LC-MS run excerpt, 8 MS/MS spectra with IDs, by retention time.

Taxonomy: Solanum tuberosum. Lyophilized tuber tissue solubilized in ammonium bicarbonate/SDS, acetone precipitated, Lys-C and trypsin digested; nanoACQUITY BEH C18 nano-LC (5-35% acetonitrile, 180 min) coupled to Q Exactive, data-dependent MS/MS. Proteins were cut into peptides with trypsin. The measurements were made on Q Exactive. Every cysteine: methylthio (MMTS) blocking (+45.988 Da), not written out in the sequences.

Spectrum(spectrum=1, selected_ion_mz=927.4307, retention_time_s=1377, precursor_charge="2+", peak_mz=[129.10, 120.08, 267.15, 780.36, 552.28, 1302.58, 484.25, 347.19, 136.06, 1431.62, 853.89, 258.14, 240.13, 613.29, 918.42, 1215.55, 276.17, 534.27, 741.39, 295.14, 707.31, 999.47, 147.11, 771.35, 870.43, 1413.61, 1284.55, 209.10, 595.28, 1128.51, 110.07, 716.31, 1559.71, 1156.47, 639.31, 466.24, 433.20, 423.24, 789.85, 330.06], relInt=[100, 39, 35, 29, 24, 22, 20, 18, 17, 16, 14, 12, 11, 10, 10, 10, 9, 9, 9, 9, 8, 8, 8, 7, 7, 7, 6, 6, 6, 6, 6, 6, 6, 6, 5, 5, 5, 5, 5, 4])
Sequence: FFKESSEEEKEHAEK
Confidence in the match: confident
Other contenders: n/a
Elemental formula: C81H120N20O30
Fragment assignments: 110.07 = imm H | 120.08 = imm F | 129.10 = y1-H2O | 147.11 = y1 | 209.10 = int HA | 258.14 = y2-H2O | 267.15 = a2 | 276.17 = int FK | 295.14 = b2 | 347.19 = y3 | 423.24 = b3 | 466.24 = y4-H2O | 484.25 = y4 | 534.27 = b4-H2O | 552.28 = b4 | 595.28 = y5-H2O | 613.29 = y5 | 639.31 = b5 | 707.31 = y12-H2O^2 | 716.31 = y12^2 | 741.39 = y6 | 771.35 = y13-H2O^2 | 780.36 = y13^2 | 789.85 = b13^2 | 853.89 = y14^2 | 870.43 = y7 | 918.42 = prec-H2O^2 | 999.47 = y8 | 1128.51 = y9 | 1215.55 = y10 | 1302.58 = y11 | 1413.61 = y12-H2O | 1431.62 = y12 | 1559.71 = y13

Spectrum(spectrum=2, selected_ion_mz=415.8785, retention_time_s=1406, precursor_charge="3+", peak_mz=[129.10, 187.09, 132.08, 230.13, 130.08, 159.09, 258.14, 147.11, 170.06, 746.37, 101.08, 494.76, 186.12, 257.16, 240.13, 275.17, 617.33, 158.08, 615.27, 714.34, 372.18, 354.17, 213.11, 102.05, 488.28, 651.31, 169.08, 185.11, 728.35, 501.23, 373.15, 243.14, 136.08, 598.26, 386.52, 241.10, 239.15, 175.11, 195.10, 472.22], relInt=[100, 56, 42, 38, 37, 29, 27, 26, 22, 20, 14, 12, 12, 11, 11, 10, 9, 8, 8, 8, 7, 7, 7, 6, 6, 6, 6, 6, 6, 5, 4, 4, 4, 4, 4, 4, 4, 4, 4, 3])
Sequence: AWGGKEENVQK
Confidence in the match: confident
Other contenders: n/a
Elemental formula: C54H84N16O18; Organism: Solanum tuberosum
Fragment assignments: 102.05 = imm E | 129.10 = y1-H2O | 147.11 = y1 | 159.09 = imm W | 230.13 = a2 | 257.16 = y2-H2O | 275.17 = y2 | 488.28 = y4 | 494.76 = y9^2 | 501.23 = int KEEN | 617.33 = y5 | 728.35 = y6-H2O | 746.37 = y6

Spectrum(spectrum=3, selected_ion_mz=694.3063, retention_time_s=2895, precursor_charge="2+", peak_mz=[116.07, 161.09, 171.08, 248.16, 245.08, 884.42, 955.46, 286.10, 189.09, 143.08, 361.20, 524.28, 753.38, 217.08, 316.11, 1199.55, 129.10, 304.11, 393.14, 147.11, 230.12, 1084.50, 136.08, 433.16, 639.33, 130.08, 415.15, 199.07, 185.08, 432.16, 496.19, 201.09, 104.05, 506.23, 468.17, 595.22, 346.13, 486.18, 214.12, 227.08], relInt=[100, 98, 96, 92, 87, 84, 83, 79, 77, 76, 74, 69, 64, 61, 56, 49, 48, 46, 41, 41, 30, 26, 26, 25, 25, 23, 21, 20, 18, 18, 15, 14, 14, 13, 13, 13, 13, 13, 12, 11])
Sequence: STDEAMNDYITK
Confidence in the match: confident
Other contenders: n/a
Elemental formula: C57H90N14O24S
Fragment assignments: 104.05 = imm M | 136.08 = imm Y | 147.11 = y1 | 161.09 = a2 | 171.08 = b2-H2O | 189.09 = b2 | 217.08 = int TD | 245.08 = int DE | 248.16 = y2 | 286.10 = b3-H2O | 304.11 = b3 | 316.11 = int DEA | 346.13 = int TDE | 393.14 = int NDY | 415.15 = b4-H2O | 432.16 = int AMND | 433.16 = b4 | 486.18 = b5-H2O | 639.33 = y5 | 753.38 = y6 | 884.42 = y7 | 955.46 = y8 | 1084.50 = y9

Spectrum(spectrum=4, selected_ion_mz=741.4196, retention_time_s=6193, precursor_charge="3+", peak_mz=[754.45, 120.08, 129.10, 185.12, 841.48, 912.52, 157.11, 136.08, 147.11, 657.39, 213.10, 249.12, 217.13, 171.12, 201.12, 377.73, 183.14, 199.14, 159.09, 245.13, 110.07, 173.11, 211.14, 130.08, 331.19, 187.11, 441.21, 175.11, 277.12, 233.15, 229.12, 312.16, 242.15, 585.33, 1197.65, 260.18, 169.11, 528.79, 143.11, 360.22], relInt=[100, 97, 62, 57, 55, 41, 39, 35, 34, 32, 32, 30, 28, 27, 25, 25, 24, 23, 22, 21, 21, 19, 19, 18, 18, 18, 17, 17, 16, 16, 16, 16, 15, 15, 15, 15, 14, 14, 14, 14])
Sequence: IPDVEKPSFLAIASPPSLAAAK
Confidence in the match: fairly confident
Other contenders: n/a
Elemental formula: C103H168N24O30
Fragment assignments: 120.08 = imm F | 129.10 = y1-H2O | 312.16 = int PDV | 377.73 = y8^2 | 657.39 = y7 | 754.45 = y8 | 841.48 = y9 | 912.52 = y10 | 1197.65 = b11

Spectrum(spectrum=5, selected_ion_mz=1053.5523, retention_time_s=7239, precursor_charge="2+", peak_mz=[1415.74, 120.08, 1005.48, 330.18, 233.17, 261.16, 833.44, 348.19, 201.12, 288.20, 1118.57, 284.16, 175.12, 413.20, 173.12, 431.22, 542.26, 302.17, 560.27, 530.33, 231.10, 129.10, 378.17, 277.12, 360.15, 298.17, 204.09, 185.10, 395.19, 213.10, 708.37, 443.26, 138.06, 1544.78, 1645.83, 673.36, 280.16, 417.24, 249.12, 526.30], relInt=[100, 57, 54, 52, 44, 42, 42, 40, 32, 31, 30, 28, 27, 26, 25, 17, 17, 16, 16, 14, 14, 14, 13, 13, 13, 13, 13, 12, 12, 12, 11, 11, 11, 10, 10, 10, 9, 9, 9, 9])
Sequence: FLSLTEPSLLGDSSELEIR
Confidence in the match: confident
Other contenders: n/a
Elemental formula: C93H152N22O33
Fragment assignments: 120.08 = imm F | 175.12 = y1 | 201.12 = int LS | 231.10 = int TE | 233.17 = a2 | 261.16 = b2 | 280.16 = int PSL-H2O | 288.20 = y2 | 298.17 = int PSL | 330.18 = b3-H2O | 348.19 = b3 | 417.24 = y3 | 443.26 = b4-H2O | 530.33 = y4 | 673.36 = b6-H2O | 708.37 = y13^2 | 833.44 = y7 | 1005.48 = y9 | 1118.57 = y10 | 1415.74 = y13 | 1544.78 = y14 | 1645.83 = y15

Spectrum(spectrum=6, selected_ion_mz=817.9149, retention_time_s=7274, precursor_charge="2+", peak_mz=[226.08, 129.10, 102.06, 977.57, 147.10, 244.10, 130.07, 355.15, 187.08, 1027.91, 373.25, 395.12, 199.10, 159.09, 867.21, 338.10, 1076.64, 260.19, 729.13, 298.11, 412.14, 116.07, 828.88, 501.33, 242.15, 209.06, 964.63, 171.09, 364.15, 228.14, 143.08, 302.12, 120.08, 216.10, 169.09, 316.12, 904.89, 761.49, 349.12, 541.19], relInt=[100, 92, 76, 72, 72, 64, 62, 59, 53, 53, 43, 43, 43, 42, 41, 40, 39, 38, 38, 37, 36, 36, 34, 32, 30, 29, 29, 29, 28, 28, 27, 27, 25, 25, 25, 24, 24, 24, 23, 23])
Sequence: ENEGEVSEFLQLIK
Confidence in the match: fairly confident
Other contenders: n/a
Elemental formula: C72H115N17O26
Fragment assignments: 102.06 = a1 | 120.08 = imm F | 216.10 = a2 | 226.08 = b2-H2O | 364.15 = int SEF | 412.14 = b4-H2O | 541.19 = b5-H2O | 761.49 = y6 | 977.57 = y8 | 1076.64 = y9

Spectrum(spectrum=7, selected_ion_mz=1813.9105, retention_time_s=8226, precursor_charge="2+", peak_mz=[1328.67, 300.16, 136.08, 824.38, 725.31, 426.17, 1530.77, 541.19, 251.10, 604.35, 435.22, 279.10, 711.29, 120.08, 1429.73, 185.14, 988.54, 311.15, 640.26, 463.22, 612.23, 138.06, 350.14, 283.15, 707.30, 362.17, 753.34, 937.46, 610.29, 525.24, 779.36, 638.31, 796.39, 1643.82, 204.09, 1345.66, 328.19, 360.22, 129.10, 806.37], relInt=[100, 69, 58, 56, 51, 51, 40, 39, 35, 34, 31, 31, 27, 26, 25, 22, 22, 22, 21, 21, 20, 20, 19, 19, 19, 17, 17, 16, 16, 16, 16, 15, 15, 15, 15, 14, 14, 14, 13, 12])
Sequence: LADYFDVIGGTSTGGLLTAMITTPNENNRPFAAAK
Confidence in the match: fairly confident
Other contenders: n/a
Elemental formula: C160H252N42O52S
Fragment assignments: 120.08 = imm F | 129.10 = y1-H2O | 136.08 = imm Y | 251.10 = int DY-CO | 279.10 = int DY | 300.16 = b3 | 328.19 = int DVI | 350.14 = int ADY | 360.22 = y4 | 362.17 = int FDV | 426.17 = int DYF | 435.22 = a4 | 463.22 = b4 | 525.24 = int YFDV | 541.19 = int DYFD | 604.35 = y6 | 610.29 = b5 | 707.30 = b6-H2O | 725.31 = b6 | 796.39 = a7 | 806.37 = b7-H2O | 824.38 = b7 | 937.46 = b8 | 988.54 = y9 | 1328.67 = y12 | 1345.66 = y27^2 | 1429.73 = y13 | 1530.77 = y14

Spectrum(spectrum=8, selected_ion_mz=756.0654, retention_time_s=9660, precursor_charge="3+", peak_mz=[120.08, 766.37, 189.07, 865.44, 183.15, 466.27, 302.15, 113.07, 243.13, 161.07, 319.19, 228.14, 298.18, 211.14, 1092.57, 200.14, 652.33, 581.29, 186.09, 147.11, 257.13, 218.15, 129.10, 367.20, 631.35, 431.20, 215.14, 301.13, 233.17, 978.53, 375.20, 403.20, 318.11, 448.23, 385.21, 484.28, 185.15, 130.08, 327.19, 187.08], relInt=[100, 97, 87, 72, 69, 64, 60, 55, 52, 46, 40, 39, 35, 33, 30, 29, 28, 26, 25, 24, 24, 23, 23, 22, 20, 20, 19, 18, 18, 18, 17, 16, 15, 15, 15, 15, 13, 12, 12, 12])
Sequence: GMIEPISSVFINLVNADFTAK
Confidence in the match: confident
Other contenders: n/a
Elemental formula: C103H164N24O31S
Fragment assignments: 120.08 = imm F | 129.10 = y1-H2O | 147.11 = y1 | 161.07 = a2 | 189.07 = b2 | 200.14 = y2-H2O | 218.15 = y2 | 243.13 = int IE | 298.18 = int PIS | 302.15 = b3 | 319.19 = y3 | 375.20 = int FIN | 385.21 = int PISS | 403.20 = a4 | 431.20 = b4 | 466.27 = y4 | 484.28 = int PISSV | 581.29 = y5 | 631.35 = int PISSVF | 652.33 = y6 | 766.37 = y7 | 865.44 = y8 | 978.53 = y9 | 1092.57 = y10